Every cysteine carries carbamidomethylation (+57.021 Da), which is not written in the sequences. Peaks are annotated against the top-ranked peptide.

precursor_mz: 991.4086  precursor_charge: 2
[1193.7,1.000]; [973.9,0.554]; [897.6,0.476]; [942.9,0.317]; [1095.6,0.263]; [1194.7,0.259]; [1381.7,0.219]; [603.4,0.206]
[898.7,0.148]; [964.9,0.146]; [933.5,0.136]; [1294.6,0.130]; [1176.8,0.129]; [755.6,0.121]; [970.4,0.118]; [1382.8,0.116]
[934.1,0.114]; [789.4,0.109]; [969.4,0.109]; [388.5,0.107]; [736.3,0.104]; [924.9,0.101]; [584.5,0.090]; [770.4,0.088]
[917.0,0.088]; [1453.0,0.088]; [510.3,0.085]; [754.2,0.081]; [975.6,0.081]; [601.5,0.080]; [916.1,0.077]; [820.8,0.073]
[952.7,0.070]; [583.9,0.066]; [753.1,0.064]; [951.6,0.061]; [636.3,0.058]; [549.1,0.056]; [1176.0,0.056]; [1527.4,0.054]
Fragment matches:
  584.5 b6-NH3
  601.5 b6
  603.4 y5
  770.4 y6
  789.4 b8
  820.8 y17-H3PO4 2+
  897.6 y9-H3PO4
  898.7 y9-H3PO4 M+1
  942.9 parent-H3PO4 2+
  969.4 b10-H2O
  970.4 b10-NH3
  1095.6 y11-H3PO4
  1193.7 y11
  1294.6 y12
  1381.7 y13
  1382.8 y13 M+1
  1453.0 y14
Hits: {"NENATASTPTPGAS[Phospho]PDSER": "95%"}
PTMs: phosphorylation on S14
Molecular formula: C75H121N24O37P
Matched intensity: 58%
Cleavages seen: 6 of 18
Precursor neutral mass: 1980.803 Da
Order taken from the database: N1-T5, P9-A13, P15-R19

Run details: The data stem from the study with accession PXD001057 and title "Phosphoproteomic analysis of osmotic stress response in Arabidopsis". Species sampled: Arabidopsis thaliana. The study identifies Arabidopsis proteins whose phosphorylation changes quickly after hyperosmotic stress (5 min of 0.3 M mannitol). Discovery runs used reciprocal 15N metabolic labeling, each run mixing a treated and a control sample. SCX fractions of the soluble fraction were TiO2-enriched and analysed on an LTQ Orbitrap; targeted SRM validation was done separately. MS/MS acquired on LTQ Orbitrap. Fragments were measured at unit resolution, so match them within 0.5 m/z.